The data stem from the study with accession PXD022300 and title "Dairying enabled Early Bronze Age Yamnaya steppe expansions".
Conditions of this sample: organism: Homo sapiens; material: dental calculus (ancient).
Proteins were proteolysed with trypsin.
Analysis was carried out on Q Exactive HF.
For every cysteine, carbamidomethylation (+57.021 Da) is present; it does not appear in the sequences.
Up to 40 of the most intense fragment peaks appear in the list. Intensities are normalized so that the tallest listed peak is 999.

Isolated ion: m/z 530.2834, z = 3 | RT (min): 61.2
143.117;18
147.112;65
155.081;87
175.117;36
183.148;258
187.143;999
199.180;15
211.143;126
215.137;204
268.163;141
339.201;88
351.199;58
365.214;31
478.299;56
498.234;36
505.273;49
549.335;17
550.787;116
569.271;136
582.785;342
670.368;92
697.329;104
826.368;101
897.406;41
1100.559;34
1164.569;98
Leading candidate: TLPIPGLAEQAM[Oxidation]GFK
Reliability: 99%
Close rivals: -
Formula: C72H117N17O21S | Calculated mass: 1587.8331 Da | Mass error: -3.0 ppm | Share of listed intensity explained: 95% | Bond coverage: 9 of 14 | Measured neutral mass: 1587.828 Da
Interpreted peaks: 187.143 a2, 582.785 y11++, 183.148 internal-LP-CO, 215.137 b2, 268.163 internal-IPG, 569.271 y5, 211.143 internal-LP, 550.787 y11-CH4SO++, 697.329 y6, 826.368 y7, 1164.569 y11, 339.201 internal-PGLA, 155.081 internal-PG, 147.112 y1, 351.199 y3, 478.299 internal-PIPGL, 505.273 y5-CH4SO, 897.406 y8, 498.234 y4, 1100.559 y11-CH4SO, 365.214 internal-PIPG, 549.335 internal-PIPGLA